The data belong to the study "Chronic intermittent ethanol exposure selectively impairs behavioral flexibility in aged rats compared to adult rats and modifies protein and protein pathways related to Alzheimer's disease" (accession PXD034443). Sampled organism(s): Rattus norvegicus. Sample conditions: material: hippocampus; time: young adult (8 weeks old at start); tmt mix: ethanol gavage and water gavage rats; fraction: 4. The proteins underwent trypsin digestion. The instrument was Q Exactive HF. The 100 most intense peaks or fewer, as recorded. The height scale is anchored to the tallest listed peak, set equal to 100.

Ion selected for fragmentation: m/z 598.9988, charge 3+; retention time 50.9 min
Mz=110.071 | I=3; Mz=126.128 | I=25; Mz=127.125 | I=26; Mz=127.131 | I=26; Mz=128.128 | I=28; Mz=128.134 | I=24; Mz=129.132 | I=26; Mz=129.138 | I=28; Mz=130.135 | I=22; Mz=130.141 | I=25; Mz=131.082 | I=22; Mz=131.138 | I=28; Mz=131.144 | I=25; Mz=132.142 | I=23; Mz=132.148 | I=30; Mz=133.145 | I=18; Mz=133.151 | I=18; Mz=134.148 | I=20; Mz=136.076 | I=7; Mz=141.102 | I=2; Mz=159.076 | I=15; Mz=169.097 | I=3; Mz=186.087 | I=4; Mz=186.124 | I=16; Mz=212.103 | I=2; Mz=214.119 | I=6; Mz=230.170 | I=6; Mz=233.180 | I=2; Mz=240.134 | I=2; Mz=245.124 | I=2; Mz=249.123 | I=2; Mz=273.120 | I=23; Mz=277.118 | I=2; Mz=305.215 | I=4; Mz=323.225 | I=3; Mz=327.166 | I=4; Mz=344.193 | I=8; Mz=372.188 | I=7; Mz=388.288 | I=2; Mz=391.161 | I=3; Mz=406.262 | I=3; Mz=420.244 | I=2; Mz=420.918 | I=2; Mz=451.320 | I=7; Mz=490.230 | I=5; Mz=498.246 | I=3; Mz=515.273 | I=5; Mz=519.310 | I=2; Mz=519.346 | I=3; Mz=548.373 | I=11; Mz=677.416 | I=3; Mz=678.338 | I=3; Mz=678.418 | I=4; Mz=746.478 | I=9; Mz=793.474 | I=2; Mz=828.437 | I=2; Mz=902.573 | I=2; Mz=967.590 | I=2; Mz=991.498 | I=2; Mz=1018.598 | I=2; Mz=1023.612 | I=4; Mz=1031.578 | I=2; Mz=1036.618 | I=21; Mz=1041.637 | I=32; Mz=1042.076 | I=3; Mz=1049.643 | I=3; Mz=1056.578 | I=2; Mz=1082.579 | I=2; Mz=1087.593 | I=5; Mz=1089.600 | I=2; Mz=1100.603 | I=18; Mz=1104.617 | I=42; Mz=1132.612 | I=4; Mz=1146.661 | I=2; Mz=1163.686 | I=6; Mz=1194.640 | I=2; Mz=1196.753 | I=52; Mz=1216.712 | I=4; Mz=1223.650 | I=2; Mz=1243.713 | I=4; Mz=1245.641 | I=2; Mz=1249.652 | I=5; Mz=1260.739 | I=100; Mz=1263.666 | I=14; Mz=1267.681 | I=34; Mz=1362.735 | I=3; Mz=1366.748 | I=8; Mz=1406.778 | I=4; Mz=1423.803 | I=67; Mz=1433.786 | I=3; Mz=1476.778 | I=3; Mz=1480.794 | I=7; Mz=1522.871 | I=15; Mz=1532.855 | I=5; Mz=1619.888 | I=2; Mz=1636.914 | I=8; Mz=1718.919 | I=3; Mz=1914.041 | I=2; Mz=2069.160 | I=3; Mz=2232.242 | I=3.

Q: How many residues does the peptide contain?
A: Number of residues: 13.

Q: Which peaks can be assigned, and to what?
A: 451.320 y1, 548.373 y2, 746.478 y4, 902.573 y5, 1049.643 y6, 1163.686 y7, 1260.739 y8, 1423.803 y9, 1522.871 y10, 1636.914 y11, 159.076 b2, 273.120 b3, 372.188 b4, 1146.661 y7-17, 1243.713 y8-17, 1406.778 y9-17, 1619.888 y11-17, 245.124 a3, 344.193 a4, 186.087 AN internal, 186.124 NV-28 internal, 212.103 PN internal, 214.119 NV internal, 515.273 PNFR internal, 136.076 Y immonium, 305.215 cleaved tag, 126.128 tag reporter, 127.125 tag reporter, 127.131 tag reporter, 128.128 tag reporter, 128.134 tag reporter, 129.132 tag reporter, 129.138 tag reporter, 130.135 tag reporter, 130.141 tag reporter, 131.138 tag reporter, 131.144 tag reporter, 132.142 tag reporter, 132.148 tag reporter, 133.145 tag reporter, 133.151 tag reporter, 134.148 tag reporter

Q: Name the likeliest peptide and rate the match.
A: SANVYPNFRPTPK[TMTpro] (99%)